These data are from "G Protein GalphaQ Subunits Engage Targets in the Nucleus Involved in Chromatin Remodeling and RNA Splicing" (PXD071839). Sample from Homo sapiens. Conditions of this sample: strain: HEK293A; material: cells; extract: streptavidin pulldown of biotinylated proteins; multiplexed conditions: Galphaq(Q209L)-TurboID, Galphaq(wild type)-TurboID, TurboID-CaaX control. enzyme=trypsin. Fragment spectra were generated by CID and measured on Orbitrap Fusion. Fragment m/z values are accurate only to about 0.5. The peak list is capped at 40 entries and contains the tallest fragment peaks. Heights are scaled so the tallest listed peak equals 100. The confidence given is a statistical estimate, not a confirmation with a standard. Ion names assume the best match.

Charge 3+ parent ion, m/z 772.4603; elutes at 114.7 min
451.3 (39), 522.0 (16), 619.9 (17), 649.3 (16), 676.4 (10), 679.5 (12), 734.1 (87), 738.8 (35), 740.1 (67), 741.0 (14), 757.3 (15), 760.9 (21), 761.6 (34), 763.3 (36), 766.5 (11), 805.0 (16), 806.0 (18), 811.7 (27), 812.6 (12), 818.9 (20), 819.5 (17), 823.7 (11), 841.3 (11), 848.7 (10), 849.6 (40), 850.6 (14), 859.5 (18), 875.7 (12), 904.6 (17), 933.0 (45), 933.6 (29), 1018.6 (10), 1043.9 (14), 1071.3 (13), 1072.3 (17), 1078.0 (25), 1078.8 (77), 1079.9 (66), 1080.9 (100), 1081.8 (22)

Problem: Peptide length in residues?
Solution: The peptide has 13 residues.

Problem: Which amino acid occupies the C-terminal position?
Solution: Lysine, i.e. K.

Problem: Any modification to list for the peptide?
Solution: Yes, namely a TMTpro tag on the N-terminus, a TMTpro tag on K6 and a TMTpro tag on K13.

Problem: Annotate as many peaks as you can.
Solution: {"451.3": "y1 +K(+304.21)", "679.5": "y3 +ID", "849.6": "y5 +GI", "848.7": "y10(2+)", "619.9": "b6(2+)", "676.4": "b7(2+) +I", "734.1": "b8(2+) +D", "818.9": "b10(2+) +GI", "875.7": "b11(2+) +I", "933.0": "b12(2+) +D", "766.5": "precursor-H2O(3+)", "850.6": "y5 13C"}

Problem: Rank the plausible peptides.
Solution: (+304.21)-SVEEGK(+304.21)IDGIIDK(+304.21)
Posterior probability: 99%

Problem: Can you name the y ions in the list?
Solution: y1, y3, y5 and y10.

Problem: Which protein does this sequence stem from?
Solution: Synapse-associated protein 1 (SYAP1, Q96A49), residues 86 to 98.

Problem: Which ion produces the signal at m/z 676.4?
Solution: At m/z 676.4: b7(2+), corresponding to the first 7 residues (SVEEGKI), charge 2+.